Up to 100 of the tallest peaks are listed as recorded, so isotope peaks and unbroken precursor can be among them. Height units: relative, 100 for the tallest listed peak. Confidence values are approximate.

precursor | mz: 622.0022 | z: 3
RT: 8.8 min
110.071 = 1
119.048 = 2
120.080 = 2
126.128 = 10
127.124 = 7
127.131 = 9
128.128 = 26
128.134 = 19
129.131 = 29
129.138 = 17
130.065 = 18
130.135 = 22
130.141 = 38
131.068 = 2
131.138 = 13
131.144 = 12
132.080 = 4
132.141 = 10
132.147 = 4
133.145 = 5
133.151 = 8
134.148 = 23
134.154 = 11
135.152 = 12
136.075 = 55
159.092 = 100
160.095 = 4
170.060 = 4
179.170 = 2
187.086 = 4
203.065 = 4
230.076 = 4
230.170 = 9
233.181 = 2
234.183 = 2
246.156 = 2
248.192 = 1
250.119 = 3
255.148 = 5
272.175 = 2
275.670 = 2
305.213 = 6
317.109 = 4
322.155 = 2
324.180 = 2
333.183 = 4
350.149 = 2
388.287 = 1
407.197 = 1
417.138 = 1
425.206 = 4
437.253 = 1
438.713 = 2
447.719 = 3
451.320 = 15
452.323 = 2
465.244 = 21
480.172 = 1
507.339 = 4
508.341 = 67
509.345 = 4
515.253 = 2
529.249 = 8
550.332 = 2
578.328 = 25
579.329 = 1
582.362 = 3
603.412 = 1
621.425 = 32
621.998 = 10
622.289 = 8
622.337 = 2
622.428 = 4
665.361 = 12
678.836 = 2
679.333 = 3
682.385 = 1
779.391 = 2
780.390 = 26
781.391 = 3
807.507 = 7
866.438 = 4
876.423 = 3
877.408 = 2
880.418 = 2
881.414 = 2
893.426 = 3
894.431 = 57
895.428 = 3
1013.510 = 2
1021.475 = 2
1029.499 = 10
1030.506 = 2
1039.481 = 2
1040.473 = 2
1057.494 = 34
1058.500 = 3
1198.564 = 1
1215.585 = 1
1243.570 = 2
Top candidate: (tmtpro)-C(cam)ISDNYWLGK(tmtpro), confident, 99%
Mods: a TMTpro tag on the N-terminus, carbamidomethylation on C1 and a TMTpro tag on K10; Chemical formula: C72[13C]14H132N16[15N]4O23S; Theoretical neutral mass: 1862.9846 Da; Error: +0.1 ppm; Backbone bonds with an ion: 9 of 9; Protein: Cytosolic non-specific dipeptidase (CNDP2, Q96KP4); Protein's organism: Homo sapiens; Cleavage: one end was not made by the enzyme; Order not shown by the fragments: none
Annotated peaks: 126.128 (tag reporter); 127.124 (tag reporter); 127.131 (tag reporter); 128.128 (tag reporter); 128.134 (tag reporter); 129.131 (tag reporter); 129.138 (tag reporter); 130.135 (tag reporter); 130.141 (tag reporter); 131.138 (tag reporter); 131.144 (tag reporter); 132.141 (tag reporter); 132.147 (tag reporter); 133.145 (tag reporter); 133.151 (tag reporter); 134.148 (tag reporter); 134.154 (tag reporter); 135.152 (tag reporter); 136.075 (Y immonium); 159.092 (W immonium); 160.095 (W immonium M+1); 203.065 (internal SD); 230.076 (internal DN); 305.213 (whole tag); 317.109 (internal SDN); 322.155 (internal YW-CO); 350.149 (internal YW); 437.253 (a1); 451.320 (y1); 452.323 (y1 M+1); 465.244 (b1); 480.172 (internal SDNY); 508.341 (y2); 509.345 (y2 M+1); 550.332 (a2); 578.328 (b2); 579.329 (b2 M+1); 603.412 (y3-H2O); 621.998 (precursor^3); 622.337 (precursor^3 M+1); 665.361 (b3); 780.390 (b4); 781.391 (b4 M+1); 807.507 (y4); 866.438 (a5); 876.423 (b5-H2O); 877.408 (b5-NH3); 894.431 (b5); 895.428 (b5 M+1); 1029.499 (a6); 1030.506 (a6 M+1); 1039.481 (b6-H2O); 1057.494 (b6); 1058.500 (b6 M+1); 1215.585 (a7); 1243.570 (b7)

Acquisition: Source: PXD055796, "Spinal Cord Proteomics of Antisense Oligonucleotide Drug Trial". Species of origin: Homo sapiens. For digestion, trypsin was used. Which instrument and fragmentation? Orbitrap Astral and HCD.